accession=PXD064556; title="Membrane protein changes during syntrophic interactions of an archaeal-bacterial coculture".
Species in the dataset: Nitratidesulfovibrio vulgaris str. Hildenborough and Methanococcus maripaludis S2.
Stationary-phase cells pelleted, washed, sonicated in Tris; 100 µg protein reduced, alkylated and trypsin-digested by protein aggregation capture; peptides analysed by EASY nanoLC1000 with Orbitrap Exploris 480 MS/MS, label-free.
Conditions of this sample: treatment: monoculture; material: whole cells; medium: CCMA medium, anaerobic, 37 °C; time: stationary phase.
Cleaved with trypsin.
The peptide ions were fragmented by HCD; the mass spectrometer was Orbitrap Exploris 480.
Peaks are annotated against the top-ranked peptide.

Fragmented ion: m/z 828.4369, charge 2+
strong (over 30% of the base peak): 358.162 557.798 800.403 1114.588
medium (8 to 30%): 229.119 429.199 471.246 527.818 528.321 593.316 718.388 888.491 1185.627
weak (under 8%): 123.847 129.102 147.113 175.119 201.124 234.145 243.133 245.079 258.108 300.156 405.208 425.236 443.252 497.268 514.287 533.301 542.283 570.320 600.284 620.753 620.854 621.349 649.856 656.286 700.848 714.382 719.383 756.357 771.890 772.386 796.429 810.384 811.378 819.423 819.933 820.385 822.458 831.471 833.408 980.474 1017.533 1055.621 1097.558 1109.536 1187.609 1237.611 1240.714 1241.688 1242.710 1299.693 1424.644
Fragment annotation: 175.119 [y1], 201.124 [a2], 229.119 [b2], 243.133 [internal EL], 245.079 [internal DE], 300.156 [internal EGL], 358.162 [b3], 405.208 [y3], 429.199 [internal DELA], 443.252 [a4], 471.246 [b4], 514.287 [a5], 533.301 [y4], 542.283 [b5], 557.798 [y10(2+)], 593.316 [y11(2+)], 649.856 [y12(2+)], 714.382 [y13(2+)], 718.388 [y6], 771.890 [y14(2+)], 772.386 [y14(2+)+i], 819.423 [precursor-18(2+)], 831.471 [y7], 888.491 [y8], 1017.533 [y9], 1097.558 [y10-17], 1114.588 [y10], 1185.627 [y11]
Candidate sequences:
- LDELAPEGLGQKTER	uncertain
- LDEIAPEGLGQKTER	uncertain
Measured neutral mass: 1654.859 Da